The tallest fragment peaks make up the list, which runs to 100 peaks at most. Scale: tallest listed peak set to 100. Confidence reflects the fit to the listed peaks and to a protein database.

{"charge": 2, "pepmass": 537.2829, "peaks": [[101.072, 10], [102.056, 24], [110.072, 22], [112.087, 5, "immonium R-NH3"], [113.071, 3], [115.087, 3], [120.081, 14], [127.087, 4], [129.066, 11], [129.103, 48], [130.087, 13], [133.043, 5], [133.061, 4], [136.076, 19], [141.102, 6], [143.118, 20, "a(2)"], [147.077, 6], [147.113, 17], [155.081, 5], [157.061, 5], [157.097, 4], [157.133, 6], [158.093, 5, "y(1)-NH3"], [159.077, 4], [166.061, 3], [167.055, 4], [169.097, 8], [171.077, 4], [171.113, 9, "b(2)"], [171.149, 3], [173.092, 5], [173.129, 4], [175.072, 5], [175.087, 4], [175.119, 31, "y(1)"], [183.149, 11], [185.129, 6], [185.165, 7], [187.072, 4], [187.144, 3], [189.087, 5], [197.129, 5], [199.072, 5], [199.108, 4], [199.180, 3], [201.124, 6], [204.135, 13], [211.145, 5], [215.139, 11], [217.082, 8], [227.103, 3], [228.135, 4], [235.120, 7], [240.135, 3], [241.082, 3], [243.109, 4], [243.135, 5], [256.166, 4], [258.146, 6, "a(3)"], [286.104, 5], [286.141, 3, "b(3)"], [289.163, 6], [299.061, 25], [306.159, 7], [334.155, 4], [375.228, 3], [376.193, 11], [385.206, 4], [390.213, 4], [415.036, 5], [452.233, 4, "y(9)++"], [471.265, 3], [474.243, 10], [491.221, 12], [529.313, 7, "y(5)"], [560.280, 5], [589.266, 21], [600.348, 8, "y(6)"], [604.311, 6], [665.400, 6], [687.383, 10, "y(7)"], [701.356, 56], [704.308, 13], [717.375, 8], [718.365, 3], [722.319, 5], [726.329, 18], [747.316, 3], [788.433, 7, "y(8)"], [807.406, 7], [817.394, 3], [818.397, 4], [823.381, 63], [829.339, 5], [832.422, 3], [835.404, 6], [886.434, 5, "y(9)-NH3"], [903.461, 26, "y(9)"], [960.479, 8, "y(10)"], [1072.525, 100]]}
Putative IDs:
- LGN(deam)TSASGPLR (0.90)
PTMs: deamidation on N3; Precursor error: -0.0 ppm; Bonds covered: 7 of 10; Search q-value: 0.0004; Protein match: Soluble N-ethylmaleimide sensitive factor (NSF) attachment protein, putative (TB927.1.3110, Q4GYR2); Taxon: Trypanosoma brucei; Measured neutral mass: 1072.551 Da; Order not shown by the fragments: S7-L10

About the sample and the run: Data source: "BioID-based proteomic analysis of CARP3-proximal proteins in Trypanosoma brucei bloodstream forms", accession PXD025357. The sample analysed here came from Trypanosoma brucei. The sample: material: cells; time: bloodstream form. Protease for the digest: trypsin. Spectrometer: Q Exactive. Note that fragments of known charge are reported as if singly charged.